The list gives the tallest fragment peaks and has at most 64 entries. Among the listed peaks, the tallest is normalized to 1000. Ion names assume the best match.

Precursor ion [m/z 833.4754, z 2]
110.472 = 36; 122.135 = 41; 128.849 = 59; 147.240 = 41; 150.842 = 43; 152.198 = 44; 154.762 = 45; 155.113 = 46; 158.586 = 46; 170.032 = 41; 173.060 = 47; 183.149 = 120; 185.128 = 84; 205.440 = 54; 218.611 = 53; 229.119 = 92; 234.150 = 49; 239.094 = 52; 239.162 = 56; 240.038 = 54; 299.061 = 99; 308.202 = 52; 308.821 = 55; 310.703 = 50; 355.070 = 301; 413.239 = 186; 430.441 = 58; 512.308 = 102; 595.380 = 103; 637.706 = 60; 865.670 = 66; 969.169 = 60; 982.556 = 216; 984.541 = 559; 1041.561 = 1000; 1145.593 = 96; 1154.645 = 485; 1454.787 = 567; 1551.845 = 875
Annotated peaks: 185.128 = b2, 229.119 = internal VE, 413.239 = b4, 512.308 = b5, 595.380 = y5, 984.541 = y8, 1041.561 = y9, 1154.645 = y10
Best candidate: ALVEVLGPYEPLLSR[+10.0083] [90%]
Mods: a heavy SILAC label on R15
Chemical formula: C71[13C]6H126N14[15N]4O22
Share of listed intensity explained: 43%
Neutral mass: 1664.936 Da

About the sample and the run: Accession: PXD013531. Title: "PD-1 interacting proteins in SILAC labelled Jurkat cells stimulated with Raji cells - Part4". The origin of the sample is Homo sapiens. Peptides were produced with trypsin as the protease. The instrument in this experiment was Orbitrap Fusion Lumos. Fragments with a clear isotope pattern were recalculated as singly charged ions.